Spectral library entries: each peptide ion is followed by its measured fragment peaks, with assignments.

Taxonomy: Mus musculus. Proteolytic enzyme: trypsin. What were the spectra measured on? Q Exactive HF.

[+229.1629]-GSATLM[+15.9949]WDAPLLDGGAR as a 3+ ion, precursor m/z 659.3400
- 101.072|3
- 102.056|4
- 110.072|8
- 115.087|3
- 120.081|9
- 132.081|3
- 136.076|7
- 141.066|3
- 157.097|3
- 158.092|3 [y1-NH3]
- 159.077|6
- 159.092|20 [immonium W]
- 166.087|16
- 169.098|3
- 170.060|3
- 173.128|3
- 175.119|8 [y1]
- 180.102|3
- 183.113|8
- 183.150|10
- 197.129|3
- 201.124|11
- 203.067|3
- 211.145|6
- 221.129|3
- 230.150|2
- 230.171|21 [tag ion]
- 240.135|5
- 249.124|5
- 258.145|10
- 264.174|36
- 266.150|6
- 267.134|19
- 285.088|6
- 287.192|4 [b1]
- 302.114|3
- 303.223|3
- 307.197|3
- 312.700|21
- 331.218|21
- 337.224|5
- 343.172|3 [y4-NH3]
- 343.255|2
- 348.218|11
- 351.732|10
- 359.190|3
- 359.216|3
- 360.199|32 [y4]
- 365.219|9
- 374.225|4 [b2]
- 376.276|11
- 386.260|3
- 402.292|11
- 412.276|6
- 417.267|3 [a3]
- 429.284|3
- 430.287|74
- 433.298|2
- 439.274|9
- 445.262|11 [b3]
- 447.315|3
- 448.251|6
- 466.267|3
- 467.781|2
- 471.314|3
- 475.227|6 [y5]
- 489.362|3
- 502.283|5
- 518.314|5 [a4]
- 523.287|6
- 527.341|4
- 528.299|12 [b4-H2O]
- 530.304|2
- 546.310|31 [b4]
- 584.399|4
- 588.311|8 [y6]
- 594.362|4
- 606.020|6
- 628.352|5
- 631.351|11
- 631.401|5
- 641.382|5 [b5-H2O]
- 642.378|2
- 667.437|10
- 693.379|6
- 694.432|4
- 695.431|100
- 701.396|6 [y7]
- 741.437|4
- 742.433|9 [b6-CH4SO]
- 766.505|4
- 794.500|12
- 798.448|19 [y8]
- 806.429|6 [b6]
- 840.414|3
- 869.486|13 [y9]
- 895.548|5
- 952.570|11
- 984.514|4 [y10]
- 1043.543|3 [b8-CH4SO]
Estimated confidence: fairly confident